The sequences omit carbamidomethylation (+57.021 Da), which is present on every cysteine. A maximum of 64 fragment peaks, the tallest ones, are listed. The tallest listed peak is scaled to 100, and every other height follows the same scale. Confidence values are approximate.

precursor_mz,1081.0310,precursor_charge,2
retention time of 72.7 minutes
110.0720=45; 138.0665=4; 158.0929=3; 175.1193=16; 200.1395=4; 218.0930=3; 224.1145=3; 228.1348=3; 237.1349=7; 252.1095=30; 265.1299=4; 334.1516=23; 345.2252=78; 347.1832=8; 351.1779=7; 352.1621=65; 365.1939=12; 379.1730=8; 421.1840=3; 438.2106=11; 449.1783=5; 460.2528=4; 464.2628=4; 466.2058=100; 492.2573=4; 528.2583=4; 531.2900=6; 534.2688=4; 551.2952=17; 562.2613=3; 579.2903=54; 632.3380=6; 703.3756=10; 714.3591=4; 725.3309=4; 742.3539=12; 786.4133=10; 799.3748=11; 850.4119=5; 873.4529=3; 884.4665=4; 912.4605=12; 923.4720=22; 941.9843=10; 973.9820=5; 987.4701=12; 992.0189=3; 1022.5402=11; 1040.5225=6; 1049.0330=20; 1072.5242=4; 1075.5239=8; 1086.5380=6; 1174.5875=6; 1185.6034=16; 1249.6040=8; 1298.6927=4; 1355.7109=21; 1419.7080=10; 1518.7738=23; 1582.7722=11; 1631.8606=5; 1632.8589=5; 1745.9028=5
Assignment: DVHNIYGLYVHM[Oxidation]ATADGLR
Assignment confidence: very strong
Alternative assignments: n/a
Precursor mass error: +2.4 ppm
Matched intensity: 94%
Bonds covered: 16 of 18
Ions assigned:
y1: 175.1193
y3: 345.2252
y4: 460.2528
y5: 531.2900
y6: 632.3380
y7: 703.3756
y8: 850.4119
y9: 987.4701
y10: 1086.5380
y11: 1249.6040
y13: 1419.7080
y14: 1582.7722
y17^2: 973.9820
b3: 352.1621
b4: 466.2058
b5: 579.2903
b6: 742.3539
b7: 799.3748
b8: 912.4605
b9: 1075.5239
b10: 1174.5875
y1-17: 158.0929
y8-64: 786.4133
y9-64: 923.4720
y10-64: 1022.5402
y11-64: 1185.6034
y12-64: 1298.6927
y13-64: 1355.7109
y14-64: 1518.7738
y15-64: 1631.8606
y16-64: 1745.9028
y17-64^2: 941.9843
b3-18: 334.1516
b4-17: 449.1783
b5-17: 562.2613
b6-17: 725.3309
a4: 438.2106
a5: 551.2952
a6: 714.3591
a8: 884.4665
parent-64^2: 1049.0330
parent-17^2: 1072.5242
NI-28 internal: 200.1395
HN-28 internal: 224.1145
NI internal: 228.1348
VH internal: 237.1349
HN internal: 252.1095
VHN internal: 351.1779
HNI internal: 365.1939
VHNI internal: 464.2628
HNIY internal: 528.2583
immonium H: 110.0720
y15-64 iso1: 1632.8589

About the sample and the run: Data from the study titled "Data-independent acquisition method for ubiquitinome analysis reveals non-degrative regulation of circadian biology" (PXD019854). Sample origin: Homo sapiens. Experimental condition: strain: U2OS; material: cells; treatment: MG132 (proteasome inhibitor); dose: 10 µM; time: 4 h; medium: DMEM with 10% fetal bovine serum; extract: diGly (K-ε-GG) antibody enrichment; fraction: pool P1. Proteolytic enzyme: trypsin. How were the spectra acquired? On Q Exactive, using HCD.